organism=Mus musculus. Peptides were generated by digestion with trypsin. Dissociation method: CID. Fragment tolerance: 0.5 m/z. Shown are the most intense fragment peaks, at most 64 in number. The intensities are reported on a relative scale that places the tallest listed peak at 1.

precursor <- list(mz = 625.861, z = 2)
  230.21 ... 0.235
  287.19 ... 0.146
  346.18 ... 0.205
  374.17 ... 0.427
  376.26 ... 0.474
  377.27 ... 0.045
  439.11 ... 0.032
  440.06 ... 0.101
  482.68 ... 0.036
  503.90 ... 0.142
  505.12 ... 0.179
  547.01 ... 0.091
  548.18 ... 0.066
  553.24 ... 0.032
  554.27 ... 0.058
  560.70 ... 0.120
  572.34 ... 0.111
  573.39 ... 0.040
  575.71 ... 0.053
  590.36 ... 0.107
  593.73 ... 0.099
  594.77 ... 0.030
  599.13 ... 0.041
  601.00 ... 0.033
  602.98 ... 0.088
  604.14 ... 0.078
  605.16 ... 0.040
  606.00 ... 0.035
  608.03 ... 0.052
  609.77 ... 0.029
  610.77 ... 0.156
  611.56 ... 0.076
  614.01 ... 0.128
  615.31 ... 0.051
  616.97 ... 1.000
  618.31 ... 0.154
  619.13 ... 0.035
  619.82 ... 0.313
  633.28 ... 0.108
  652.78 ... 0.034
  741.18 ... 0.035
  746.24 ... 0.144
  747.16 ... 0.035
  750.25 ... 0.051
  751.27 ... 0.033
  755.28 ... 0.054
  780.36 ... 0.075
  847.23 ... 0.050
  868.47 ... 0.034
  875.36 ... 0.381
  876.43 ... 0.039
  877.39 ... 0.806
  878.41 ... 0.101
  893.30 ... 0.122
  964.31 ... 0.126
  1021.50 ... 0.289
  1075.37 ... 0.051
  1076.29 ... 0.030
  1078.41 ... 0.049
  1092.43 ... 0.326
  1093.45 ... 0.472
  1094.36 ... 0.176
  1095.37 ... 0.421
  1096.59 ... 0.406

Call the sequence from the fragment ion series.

Precursor: m/z 625.861; charge: 2+; neutral mass: 1249.707 Da.

Start at 19.018 (water plus a proton) and follow the y series from the C-terminus:
y1 376.26: +357.24 = K(+229.16)
y2 505.12: +128.86 = E
y3 633.28: +128.16 = Q
y4 780.36: +147.08 = F
y5 877.39: +97.03 = P
y6 964.31: +86.92 = S
Remainder from the last y ion to MH+: 286.40 = G with the terminal +229.16

From a start of one proton (1.007), the b ions read from the N-terminal end:
b1 287.19: +286.18 = G with the terminal +229.16
b2 374.17: +86.98 = S
b4 618.31: +244.14 = a gap consistent with D + E, or F + P, or L/I + M, or M(+15.99) + P
b5 746.24: +127.93 = Q
b6 875.36: +129.12 = E
MH+ minus water minus the last b ion: 357.34 = K(+229.16)

Match: (+229.16)-GSPFQEK(+229.16), calculated mass 1249.707 Da.

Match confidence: 99%
Peak assignments: 616.97 = parent-H2O++ | 877.39 = y5 | 376.26 = y1 | 374.17 = b2 | 875.36 = b6 | 346.18 = a2 | 505.12 = y2 | 618.31 = b4 | 287.19 = b1 | 746.24 = b5 | 964.31 = y6 | 633.28 = y3 | 590.36 = a4 | 878.41 = y5 iso1 | 780.36 = y4 | 615.31 = y3-H2O | 377.27 = y1 iso1 | 876.43 = b6 iso1 | 482.68 = y6++ | 619.13 = b4 iso1 | 747.16 = b5 iso1